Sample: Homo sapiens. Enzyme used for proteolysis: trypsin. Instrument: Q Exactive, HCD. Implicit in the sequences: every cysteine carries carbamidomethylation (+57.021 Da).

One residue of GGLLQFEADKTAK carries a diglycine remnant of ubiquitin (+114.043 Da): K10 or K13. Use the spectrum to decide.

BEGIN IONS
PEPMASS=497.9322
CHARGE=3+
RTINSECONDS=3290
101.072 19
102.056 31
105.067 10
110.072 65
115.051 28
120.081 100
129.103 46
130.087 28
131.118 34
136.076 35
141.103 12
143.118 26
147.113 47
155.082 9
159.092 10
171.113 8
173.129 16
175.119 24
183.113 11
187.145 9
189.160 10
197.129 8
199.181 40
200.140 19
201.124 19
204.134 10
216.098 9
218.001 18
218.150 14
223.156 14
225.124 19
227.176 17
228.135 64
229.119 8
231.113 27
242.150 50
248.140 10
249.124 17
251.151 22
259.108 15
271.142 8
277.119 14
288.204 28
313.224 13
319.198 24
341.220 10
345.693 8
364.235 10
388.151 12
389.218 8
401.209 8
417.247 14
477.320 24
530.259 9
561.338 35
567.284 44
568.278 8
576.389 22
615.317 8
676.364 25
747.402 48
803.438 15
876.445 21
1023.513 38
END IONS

The modified residue is K10: GGLLQFEADK[+114.0429]TAK. The site that agrees with y1 at 147.113, y2 at 218.150 and y3 at 319.198 is K10 and not K13.

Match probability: 99%
Labelled peaks: 147.113 -> y1, 218.150 -> y2, 319.198 -> y3, 561.338 -> y4, 676.364 -> y5, 747.402 -> y6, 876.445 -> y7, 1023.513 -> y8, 115.051 -> b2, 228.135 -> b3, 341.220 -> b4, 129.103 -> y1-H2O, 130.087 -> y1-NH3, 201.124 -> y2-NH3, 567.284 -> y9-H2O++, 200.140 -> a3, 313.224 -> a4, 389.218 -> LQF internal, 530.259 -> ADK[+114.0429]T internal, 101.072 -> imm. Q, 102.056 -> imm. E, 120.081 -> imm. F